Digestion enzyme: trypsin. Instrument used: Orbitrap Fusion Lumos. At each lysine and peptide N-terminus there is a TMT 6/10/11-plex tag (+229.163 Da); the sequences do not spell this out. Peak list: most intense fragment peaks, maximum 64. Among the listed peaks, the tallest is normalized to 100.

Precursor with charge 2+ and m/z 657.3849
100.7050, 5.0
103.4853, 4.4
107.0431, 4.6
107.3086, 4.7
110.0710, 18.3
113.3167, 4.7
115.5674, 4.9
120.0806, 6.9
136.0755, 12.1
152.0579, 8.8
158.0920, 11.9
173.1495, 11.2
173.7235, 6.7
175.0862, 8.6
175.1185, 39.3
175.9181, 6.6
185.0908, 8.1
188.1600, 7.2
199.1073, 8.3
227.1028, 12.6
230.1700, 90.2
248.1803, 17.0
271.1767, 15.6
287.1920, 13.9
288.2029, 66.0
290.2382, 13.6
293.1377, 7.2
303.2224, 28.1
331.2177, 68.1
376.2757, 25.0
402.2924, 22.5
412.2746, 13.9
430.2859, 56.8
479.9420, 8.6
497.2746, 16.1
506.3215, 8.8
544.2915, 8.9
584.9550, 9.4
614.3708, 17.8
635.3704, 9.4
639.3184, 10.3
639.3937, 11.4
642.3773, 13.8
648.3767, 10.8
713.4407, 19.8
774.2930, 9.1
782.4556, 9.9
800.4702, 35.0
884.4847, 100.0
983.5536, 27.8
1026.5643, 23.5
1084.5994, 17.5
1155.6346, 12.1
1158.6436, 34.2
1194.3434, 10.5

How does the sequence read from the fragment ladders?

From precursor m/z 657.3849 and charge 2+, the neutral mass comes to 1312.755 Da.

y series read C-terminus first; origin at water plus a proton (19.018):
y1 175.1185: +156.1007 = R
y2 288.2029: +113.0844 = L/I
y ion 884.4847: +596.2818 = residues not identified by this step
y ion 983.5536: +99.0689 = V
The last y ion falls 330.21 short of MH+, which corresponds to T with the terminal +229.16

Here is the b series, read from the N-terminus and starting from a proton (1.007):
b1 331.2177: +330.2104 = T with the terminal +229.16
b2 430.2859: +99.0682 = V
b4 614.3708: +184.0849 = a gap that fits P + S (order open)
b5 713.4407: +99.0699 = V
b6 800.4702: +87.0295 = S
b8 1026.5643: +226.0941 = a gap that fits E + P (order open)
MH+ - H2O - last b ion: 269.19 = a gap that fits L/I + R (order open)

Combined: TV[gap 184.0849]VS[gap 226.0941]LR. These steps give only the mass of each gap. L is written for L/I.

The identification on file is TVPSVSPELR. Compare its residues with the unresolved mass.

184.0849: PS, 184.085 by calculation
226.0941: PE, 226.095 by calculation
Total: 1312.755 Da calculated, 1312.755 Da from the precursor.

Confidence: secure, 99%
Labelled peaks:
| m/z | ion |
|---|---|
| 158.0920 | y1-NH3 |
| 175.1185 | y1 |
| 185.0908 | int(PS) |
| 199.1073 | int(PE-CO) |
| 227.1028 | int(PE) |
| 230.1700 | tag ion |
| 271.1767 | y2-NH3 |
| 288.2029 | y2 |
| 303.2224 | a1 |
| 331.2177 | b1 |
| 402.2924 | a2 |
| 412.2746 | b2-H2O |
| 430.2859 | b2 |
| 497.2746 | y4-NH3 |
| 614.3708 | b4 |
| 648.3767 | p-H2O^2 |
| 713.4407 | b5 |
| 782.4556 | b6-H2O |
| 800.4702 | b6 |
| 884.4847 | y8 |
| 983.5536 | y9 |
| 1026.5643 | b8 |